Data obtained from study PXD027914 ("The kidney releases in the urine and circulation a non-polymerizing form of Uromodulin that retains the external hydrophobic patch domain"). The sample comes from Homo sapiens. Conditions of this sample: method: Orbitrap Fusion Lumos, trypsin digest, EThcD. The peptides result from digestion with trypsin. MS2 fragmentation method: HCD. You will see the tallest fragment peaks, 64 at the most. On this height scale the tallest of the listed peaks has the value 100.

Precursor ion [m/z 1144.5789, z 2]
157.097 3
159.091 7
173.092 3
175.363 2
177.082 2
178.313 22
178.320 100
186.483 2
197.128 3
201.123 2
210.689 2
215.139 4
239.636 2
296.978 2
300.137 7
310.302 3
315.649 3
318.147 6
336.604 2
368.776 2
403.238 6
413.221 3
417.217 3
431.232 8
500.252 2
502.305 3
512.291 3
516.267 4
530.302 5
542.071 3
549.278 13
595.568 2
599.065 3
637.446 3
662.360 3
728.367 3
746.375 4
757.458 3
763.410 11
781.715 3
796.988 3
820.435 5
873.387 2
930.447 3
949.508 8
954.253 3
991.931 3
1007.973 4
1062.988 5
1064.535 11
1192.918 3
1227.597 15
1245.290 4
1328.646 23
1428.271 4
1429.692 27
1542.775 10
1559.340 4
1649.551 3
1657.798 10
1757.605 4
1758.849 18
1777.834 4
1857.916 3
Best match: LTCLVTDLTTYDSVTISWTR (very high, 99%)
Modified residues: none
Marked peaks:
157.097 3 ?
159.091 7 imm. W
173.092 3 ?
175.363 2 ?
177.082 2 ?
178.313 22 ?
178.320 100 ?
186.483 2 ?
197.128 3 b2-H2O
201.123 2 internal VT
210.689 2 ?
215.139 4 b2
239.636 2 ?
296.978 2 ?
300.137 7 b3-H2O
310.302 3 ?
315.649 3 ?
318.147 6 b3
336.604 2 ?
368.776 2 ?
403.238 6 a4
413.221 3 b4-H2O
417.217 3 internal TCLV
431.232 8 b4
500.252 2 ?
502.305 3 a5
512.291 3 b5-H2O
516.267 4 ?
530.302 5 b5
542.071 3 ?
549.278 13 y4
595.568 2 ?
599.065 3 ?
637.446 3 ?
662.360 3 y5
728.367 3 b7-H2O
746.375 4 b7
757.458 3 ?
763.410 11 y6
781.715 3 ?
796.988 3 ?
820.435 5 ?
873.387 2 ?
930.447 3 ?
949.508 8 y8
954.253 3 ?
991.931 3 ?
1007.973 4 ?
1062.988 5 ?
1064.535 11 y9
1192.918 3 ?
1227.597 15 y10
1245.290 4 ?
1328.646 23 y11
1428.271 4 ?
1429.692 27 y12
1542.775 10 y13
1559.340 4 ?
1649.551 3 ?
1657.798 10 y14
1757.605 4 ?
1758.849 18 y15
1777.834 4 ?
1857.916 3 y16